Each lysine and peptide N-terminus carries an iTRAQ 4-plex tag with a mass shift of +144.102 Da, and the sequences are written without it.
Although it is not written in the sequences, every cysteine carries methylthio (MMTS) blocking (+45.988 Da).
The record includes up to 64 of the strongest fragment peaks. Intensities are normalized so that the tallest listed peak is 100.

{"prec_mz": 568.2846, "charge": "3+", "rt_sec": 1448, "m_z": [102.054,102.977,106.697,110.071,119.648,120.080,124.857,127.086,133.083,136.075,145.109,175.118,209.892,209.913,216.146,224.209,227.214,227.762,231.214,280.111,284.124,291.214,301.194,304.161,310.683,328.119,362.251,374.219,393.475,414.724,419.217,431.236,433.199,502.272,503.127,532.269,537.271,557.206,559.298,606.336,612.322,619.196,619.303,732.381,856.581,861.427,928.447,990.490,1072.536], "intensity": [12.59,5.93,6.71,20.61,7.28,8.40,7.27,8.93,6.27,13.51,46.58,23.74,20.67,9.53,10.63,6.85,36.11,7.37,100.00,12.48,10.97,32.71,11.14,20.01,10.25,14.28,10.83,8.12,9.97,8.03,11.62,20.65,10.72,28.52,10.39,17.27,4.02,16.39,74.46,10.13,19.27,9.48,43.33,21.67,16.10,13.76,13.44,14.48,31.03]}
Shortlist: {"ATGGAGPGEELSVEER": 0.99}
Mods: only the fixed ones
Calculated mass: 1701.8291 Da
Error: +1.7 ppm
Explained intensity: 41%
Cleavages seen: 12 of 15
Precursor neutral mass: 1701.832 Da
Order not shown by the fragments: T2-G3, P7-E9
Labelled peaks: 102.05: imm. E; 145.11: intact tag; 175.12: y1; 216.15: b1; 284.12: internal-PGE; 304.16: y2; 374.22: b3; 431.24: b4; 433.20: y3; 502.27: b5; 532.27: y4; 559.30: b6; 619.30: y5; 732.38: y6; 861.43: y7

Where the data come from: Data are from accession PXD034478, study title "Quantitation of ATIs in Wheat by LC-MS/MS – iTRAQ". The study covers Triticum aestivum and Triticum turgidum subsp. durum. Flour extracted with 50% 1-propanol/Tris/DTT (total extractable protein), acetone precipitation, trypsin digestion, iTRAQ 4-plex labelling, high-pH RP fractionation into 12 fractions, nanoLC on PepMap C18 with Q Exactive HF DDA. Sample details: material: wholemeal flour (grain); extract: total extractable protein (50% 1-propanol, Tris-HCl, DTT), tryptic peptides; itraq mix: control cultivar (114, 116) and ATI-silenced line (115, 117). Digested with trypsin. Data acquired on Q Exactive HF.